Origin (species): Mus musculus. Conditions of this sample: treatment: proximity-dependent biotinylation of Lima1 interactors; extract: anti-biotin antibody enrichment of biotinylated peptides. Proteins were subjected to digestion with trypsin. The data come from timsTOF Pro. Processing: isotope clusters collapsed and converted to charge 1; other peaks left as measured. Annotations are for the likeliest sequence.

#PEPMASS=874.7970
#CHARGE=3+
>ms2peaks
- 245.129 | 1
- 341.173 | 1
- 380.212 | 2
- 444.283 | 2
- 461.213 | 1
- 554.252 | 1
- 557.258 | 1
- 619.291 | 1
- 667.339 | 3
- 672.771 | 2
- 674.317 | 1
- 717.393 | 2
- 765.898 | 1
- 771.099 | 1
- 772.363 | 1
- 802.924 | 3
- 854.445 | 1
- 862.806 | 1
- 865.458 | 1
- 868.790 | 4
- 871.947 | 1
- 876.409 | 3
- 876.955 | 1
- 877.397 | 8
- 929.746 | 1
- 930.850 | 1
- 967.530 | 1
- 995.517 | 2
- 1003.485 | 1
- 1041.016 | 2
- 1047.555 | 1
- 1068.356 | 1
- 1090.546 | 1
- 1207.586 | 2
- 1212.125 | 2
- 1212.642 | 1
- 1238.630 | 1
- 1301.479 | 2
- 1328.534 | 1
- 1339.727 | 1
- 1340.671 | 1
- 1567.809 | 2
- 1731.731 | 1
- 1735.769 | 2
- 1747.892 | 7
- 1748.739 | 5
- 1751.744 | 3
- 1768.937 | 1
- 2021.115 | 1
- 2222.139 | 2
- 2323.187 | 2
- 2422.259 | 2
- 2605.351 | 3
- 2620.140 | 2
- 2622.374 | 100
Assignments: {"y4": 444.283, "y6": 717.393, "y7": 854.445, "y8": 967.530, "y12": 1339.727, "y14²⁺": 802.924, "y19": 2222.139, "y20": 2323.187, "y21": 2422.259, "b6": 667.339, "b16": 1768.937, "b22²⁺": 1238.630, "b14-NH3": 1567.809, "parent-H2O³⁺": 868.790, "parent": 2622.374}
Candidates, best first: {"TVVTEHTLHQHTISALHWSPTVK": 0.90}
Formula: C118H184N34O34
Calculated monoisotopic mass: 2621.3714 Da
From protein: Gem-associated protein 5 (Gemin5, Q8BX17)
Protein positions: 100-122
Measured neutral mass: 2621.369 Da
Order not shown by the fragments: T1-V2, E5-H6, T7-H9, Q10-H11, T12-A15, W18-S19, P20-V22